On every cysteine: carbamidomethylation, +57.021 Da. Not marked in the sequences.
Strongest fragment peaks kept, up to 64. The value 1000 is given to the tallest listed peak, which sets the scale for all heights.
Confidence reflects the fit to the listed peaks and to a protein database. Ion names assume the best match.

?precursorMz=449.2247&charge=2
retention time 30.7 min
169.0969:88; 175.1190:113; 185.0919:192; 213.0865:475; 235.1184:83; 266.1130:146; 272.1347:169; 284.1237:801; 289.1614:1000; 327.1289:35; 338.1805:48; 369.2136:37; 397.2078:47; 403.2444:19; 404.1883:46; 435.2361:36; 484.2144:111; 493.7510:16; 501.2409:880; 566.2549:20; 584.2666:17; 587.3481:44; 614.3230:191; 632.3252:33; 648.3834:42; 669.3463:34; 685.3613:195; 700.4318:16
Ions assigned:
  175.1190 y1
  289.1614 y2
  404.1883 y3
  501.2409 y4
  614.3230 y5
  685.3613 y6
  213.0865 b2
  284.1237 b3
  397.2078 b4
  272.1347 y2-NH3
  484.2144 y4-NH3
  266.1130 b3-H2O
  185.0919 a2
  369.2136 a4
  169.0969 internal-PA
  327.1289 internal-PDN
Proposed sequence: DPAIPDNR
Confidence: confident
Modifications: none; Error: -0.4 ppm; Matched intensity: 92%; Cleavages seen: 6 of 7; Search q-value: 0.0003; Precursor neutral mass: 896.435 Da; Stretches of unproven order: D1-P2
Probable second peptide in the scan: HSLPPHPTHVLGEGHPPHVKA (5+), giving b3 338.1805, b4 435.2361, y6 648.3834, b6 669.3463

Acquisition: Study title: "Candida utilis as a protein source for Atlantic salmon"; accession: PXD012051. Derived from Salmo salar. Conditions of this sample: material: blood plasma. Digest: trypsin. Spectrometer: Q Exactive.